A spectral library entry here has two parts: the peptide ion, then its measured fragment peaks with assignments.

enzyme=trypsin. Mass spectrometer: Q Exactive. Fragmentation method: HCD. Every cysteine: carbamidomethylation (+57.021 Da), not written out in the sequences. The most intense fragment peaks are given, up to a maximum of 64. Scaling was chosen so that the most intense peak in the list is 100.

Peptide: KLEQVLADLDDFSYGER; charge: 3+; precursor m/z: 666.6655
- 141.102 = 8%
- 143.118 = 28%
- 147.113 = 23%
- 153.102 = 31%
- 155.082 = 10%
- 158.092 = 14% <y1-NH3+>
- 159.077 = 9% <internal AD-CO>
- 159.092 = 18%
- 171.113 = 17%
- 175.119 = 56% <y1+>
- 183.113 = 11%
- 183.149 = 12%
- 185.165 = 28% <internal VL-CO>
- 187.071 = 22% <internal AD>
- 201.106 = 18%
- 201.123 = 43% <internal DL-CO>
- 209.103 = 8%
- 213.160 = 10% <internal VL>
- 215.139 = 9% <internal LE-CO>
- 223.108 = 11%
- 223.155 = 8%
- 226.119 = 8%
- 228.135 = 9% <internal QV>
- 229.118 = 26% <internal DL>
- 235.108 = 21% <internal FS>
- 243.134 = 11% <internal LE>
- 251.150 = 15%
- 258.109 = 9% <internal EQ>
- 258.145 = 11%
- 294.181 = 12%
- 297.156 = 9%
- 300.156 = 31% <internal LAD>
- 311.622 = 29%
- 325.620 = 18%
- 326.208 = 14%
- 333.192 = 9%
- 353.218 = 11% <b3-H2O+>
- 357.178 = 13% <internal EQV>
- 361.183 = 48% <y3+>
- 371.194 = 9% <internal LEQ>
- 371.229 = 8% <b3+>
- 417.699 = 35%
- 431.696 = 19%
- 470.262 = 9% <internal LEQV>
- 482.260 = 10% <b4-NH3+>
- 485.177 = 9%
- 499.289 = 13% <b4+>
- 507.220 = 9% <y4-NH3+>
- 524.247 = 47% <y4+>
- 570.362 = 11% <a5+>
- 581.333 = 11% <b5-NH3+>
- 598.356 = 45% <b5+>
- 611.279 = 100% <y5+>
- 650.232 = 11%
- 711.441 = 19% <b6+>
- 718.407 = 10%
- 740.339 = 10% <y6-H2O+>
- 758.347 = 48% <y6+>
- 782.479 = 11% <b7+>
- 873.375 = 41% <y7+>
- 897.507 = 38% <b8+>
- 988.402 = 40% <y8+>
- 1039.477 = 10%
- 1240.639 = 9% <b11+>
Conf.: almost certain, 99%

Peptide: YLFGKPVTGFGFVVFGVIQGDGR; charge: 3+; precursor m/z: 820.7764
- 169.134 = 10% <internal PV-CO>
- 171.149 = 8% <internal VV-CO>
- 175.119 = 13% <y1+>
- 177.102 = 13% <internal FG-CO>
- 183.149 = 5%
- 185.165 = 5%
- 186.124 = 17% <internal GK>
- 187.145 = 5%
- 197.128 = 9% <internal PV>
- 199.145 = 2% <internal VV>
- 201.124 = 2% <internal VT>
- 205.097 = 17% <internal FG>
- 215.114 = 7% <y2-NH3+>
- 219.149 = 15% <internal FV-CO>
- 222.124 = 2%
- 232.140 = 100% <y2+>
- 242.150 = 9% <internal IQ>
- 244.093 = 2%
- 247.144 = 11% <internal FV>
- 249.160 = 70% <a2+>
- 259.145 = 4% <b2-H2O+>
- 270.181 = 2% <internal GVI>
- 277.155 = 41% <b2+>
- 298.176 = 7% <internal PVT>
- 301.115 = 2% <internal QGD>
- 304.166 = 19% <internal GFV>
- 307.145 = 2%
- 333.192 = 9% <internal FGK>
- 347.167 = 4% <y3+>
- 368.161 = 2%
- 375.240 = 4%
- 379.204 = 4%
- 387.164 = 2% <y4-NH3+>
- 389.254 = 2%
- 403.234 = 2% <b7++>
- 404.189 = 25% <y4+>
- 424.222 = 4% <b3+>
- 474.271 = 2%
- 502.267 = 2% <internal PVTGF>
- 514.237 = 4% <y5-H2O+>
- 515.221 = 11% <y5-NH3+>
- 529.314 = 2%
- 532.247 = 20% <y5+>
- 584.316 = 4% <b11++>
- 609.341 = 5% <b5+>
- 628.310 = 2% <y6-NH3+>
- 643.852 = 2%
- 645.332 = 32% <y6+>
- 658.352 = 2%
- 687.383 = 2%
- 706.357 = 2%
- 744.400 = 13% <y7+>
- 756.411 = 2%
- 801.422 = 54% <y8+>
- 805.429 = 2%
- 834.450 = 5%
- 891.473 = 8%
- 948.491 = 40% <y9+>
- 1038.540 = 2%
- 1047.559 = 23% <y10+>
- 1137.609 = 2%
- 1146.628 = 6% <y11+>
- 1167.621 = 10% <b11+>
- 1314.685 = 7% <b12+>
Conf.: almost certain, 99%

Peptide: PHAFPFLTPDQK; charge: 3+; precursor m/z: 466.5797
- 101.071 = 17% <immonium Q>
- 102.055 = 8%
- 104.053 = 8%
- 110.072 = 54% <immonium H>
- 115.087 = 11%
- 120.081 = 100% <immonium F>
- 129.066 = 10%
- 129.102 = 77% <y1-H2O+>
- 130.086 = 28% <y1-NH3+>
- 136.076 = 80%
- 147.113 = 37% <y1+>
- 157.097 = 9%
- 159.092 = 9%
- 166.061 = 18%
- 171.113 = 11% <internal TP-CO>
- 173.056 = 8%
- 173.129 = 12%
- 175.119 = 14%
- 183.149 = 36%
- 187.144 = 25% <internal LT-CO>
- 197.129 = 14% <internal LT-H2O>
- 199.108 = 9% <internal TP>
- 199.181 = 14%
- 201.123 = 25%
- 207.124 = 12% <a2+>
- 209.103 = 15% <internal HA>
- 211.144 = 14%
- 213.087 = 29% <internal PD>
- 215.139 = 36% <internal LT>
- 217.134 = 20% <internal FP-CO>
- 226.119 = 9%
- 229.119 = 10%
- 235.119 = 94% <b2+>
- 239.150 = 11%
- 240.134 = 19%
- 244.129 = 26% <y4++>
- 245.129 = 16% <internal FP>
- 249.160 = 9%
- 257.161 = 36% <y2-H2O+>
- 258.145 = 77% <y2-NH3+>
- 261.645 = 10%
- 275.171 = 57% <y2+>
- 275.642 = 23% <b5++>
- 306.156 = 33% <b3+>
- 314.135 = 8% <internal TPD>
- 338.161 = 9%
- 341.146 = 26% <internal PDQ>
- 344.689 = 19%
- 372.224 = 14%
- 384.166 = 30%
- 390.198 = 21% <y3+>
- 392.240 = 9%
- 409.232 = 15%
- 425.229 = 19% <a4+>
- 453.225 = 76% <b4+>
- 487.251 = 75% <y4+>
- 550.278 = 19% <b5+>
- 573.336 = 17%
- 588.299 = 25% <y5+>
- 669.352 = 10% <a6+>
- 686.421 = 10%
- 697.346 = 41% <b6+>
- 701.382 = 8% <y6+>
- 767.533 = 12%
Conf.: almost certain, 99%

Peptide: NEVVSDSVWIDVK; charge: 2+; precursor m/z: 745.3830
- 103.055 = 5%
- 104.053 = 13%
- 110.072 = 55%
- 115.087 = 6%
- 120.081 = 74%
- 129.066 = 7%
- 129.102 = 43% <y1-H2O+>
- 130.065 = 24%
- 130.086 = 19% <y1-NH3+>
- 132.081 = 10%
- 133.043 = 5%
- 136.076 = 40%
- 141.102 = 6%
- 143.118 = 7%
- 147.113 = 32% <y1+>
- 157.061 = 7%
- 159.092 = 55% <immonium W>
- 165.102 = 16%
- 166.061 = 5%
- 169.097 = 7% <internal VS-H2O>
- 169.134 = 12%
- 171.076 = 7%
- 171.113 = 9%
- 171.149 = 9%
- 173.129 = 9%
- 175.119 = 12%
- 179.081 = 8%
- 181.061 = 9%
- 183.149 = 10%
- 185.056 = 8%
- 187.108 = 6% <internal VS>
- 197.129 = 9%
- 199.072 = 16%
- 199.108 = 5%
- 199.181 = 5%
- 201.124 = 11% <internal EV-CO>
- 211.144 = 5%
- 214.118 = 5%
- 216.098 = 45% <a2+>
- 226.082 = 25% <b2-H2O+>
- 227.067 = 5% <b2-NH3+>
- 227.102 = 5%
- 229.118 = 8% <internal EV>
- 237.124 = 5%
- 244.093 = 100% <b2+>
- 244.129 = 6%
- 246.181 = 16% <y2+>
- 251.150 = 18%
- 264.098 = 7%
- 268.166 = 6%
- 284.124 = 10%
- 315.166 = 5% <a3+>
- 325.150 = 6% <b3-H2O+>
- 326.134 = 11% <b3-NH3+>
- 343.161 = 52% <b3+>
- 347.229 = 8%
- 361.208 = 12% <y3+>
- 364.234 = 8%
- 371.155 = 6%
- 389.167 = 5% <internal VSDS>
- 415.197 = 5% <internal WID>
- 474.292 = 9% <y4+>
- 660.374 = 8% <y5+>
- 1048.530 = 7% <y9+>
Conf.: almost certain, 99%

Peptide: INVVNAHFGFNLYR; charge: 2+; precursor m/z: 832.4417
- 120.081 = 7% <immonium F>
- 129.102 = 5%
- 136.076 = 8% <immonium Y>
- 141.102 = 3%
- 147.113 = 3%
- 155.118 = 2%
- 156.077 = 2%
- 158.093 = 3% <y1-NH3+>
- 166.061 = 4%
- 171.077 = 3%
- 171.149 = 3% <internal VV-CO>
- 175.119 = 17% <y1+>
- 183.113 = 9%
- 186.124 = 10% <internal NV-CO>
- 187.071 = 2%
- 199.145 = 2% <internal VV>
- 200.140 = 15% <a2+>
- 209.103 = 4% <internal AH>
- 211.108 = 10% <b2-NH3+>
- 214.119 = 13% <internal NV>
- 219.080 = 2%
- 220.108 = 2%
- 228.134 = 100% <b2+>
- 229.119 = 2%
- 237.135 = 7%
- 240.134 = 3%
- 251.150 = 4%
- 257.140 = 4% <internal HF-CO>
- 282.181 = 4%
- 285.135 = 4% <internal HF>
- 285.156 = 4% <internal VNA>
- 305.136 = 2%
- 313.187 = 8% <internal NVV>
- 321.156 = 3% <y2-NH3+>
- 323.147 = 4% <internal NAH>
- 327.203 = 33% <b3+>
- 338.182 = 5% <y2+>
- 350.219 = 3%
- 353.218 = 3%
- 381.250 = 2%
- 394.221 = 2%
- 426.272 = 2% <b4+>
- 451.267 = 3% <y3+>
- 498.267 = 2%
- 527.268 = 10% <y8++>
- 536.284 = 3%
- 556.289 = 3%
- 562.786 = 2% <y9++>
- 565.310 = 4% <y4+>
- 611.352 = 3% <b6+>
- 619.808 = 4% <y10++>
- 669.339 = 6% <y11++>
- 712.380 = 3% <y5+>
- 718.877 = 3% <y12++>
- 748.410 = 2% <b7+>
- 769.399 = 20% <y6+>
- 823.931 = 2% <prec-NH3++>
- 916.468 = 25% <y7+>
- 1021.594 = 3%
- 1053.527 = 16% <y8+>
- 1124.566 = 9% <y9+>
- 1221.584 = 3% <y10-NH3+>
- 1238.607 = 20% <y10+>
- 1337.678 = 7% <y11+>
Conf.: almost certain, 99%